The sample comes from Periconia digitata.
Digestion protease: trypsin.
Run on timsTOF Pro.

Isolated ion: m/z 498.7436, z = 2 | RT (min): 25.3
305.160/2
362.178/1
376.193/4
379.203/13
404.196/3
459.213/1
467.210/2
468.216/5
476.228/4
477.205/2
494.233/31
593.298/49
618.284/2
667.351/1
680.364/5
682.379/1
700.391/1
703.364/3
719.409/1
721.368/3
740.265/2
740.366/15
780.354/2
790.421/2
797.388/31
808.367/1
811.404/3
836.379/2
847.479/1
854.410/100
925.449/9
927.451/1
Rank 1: AAGGFVDFGR (prob. 99%)
Mods: none; Precursor mass error: -9.9 ppm; Intensity explained: 88%; Cleavages seen: 7 of 9; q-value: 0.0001; Protein: Protein phosphatase 2C homolog 2 (PDIGIT_LOCUS11395, A0A9W4XNR0); Species: Periconia digitata; Precursor neutral mass: 995.473 Da; Specificity: one end was not made by the enzyme; Order taken from the database: F8-R10
Matched peaks:
379.203  y3
494.233  y4
593.298  y5
740.366  y6
797.388  y7
854.410  y8
925.449  y9
404.196  b5
618.284  b7
362.178  y3-NH3
476.228  y4-H2O
477.205  y4-NH3
780.354  y7-NH3
376.193  a5